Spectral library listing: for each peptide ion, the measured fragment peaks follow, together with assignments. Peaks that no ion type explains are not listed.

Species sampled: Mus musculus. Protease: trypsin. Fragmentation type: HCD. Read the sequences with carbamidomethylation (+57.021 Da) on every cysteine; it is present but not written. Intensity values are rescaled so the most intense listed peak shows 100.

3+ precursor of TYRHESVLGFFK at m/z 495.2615
110.071	14 "imm H"
120.081	100 "imm F"
129.102	37 "y1-H2O+"
130.086	21 "y1-NH3+"
136.075	16 "imm Y"
147.113	30 "y1+"
221.128	19 "y3++"
294.180	16 "y2+"
344.162	9 "b5++"
357.213	8 "int. SVLG"
378.674	6 "b6-H2O++"
387.679	17 "b6++"
498.271	11 "y4+"
522.266	7 "b9++"
558.275	5 "b4+"
611.356	11 "y5+"
660.334	7 "b11-H2O++"
Confidence: 99%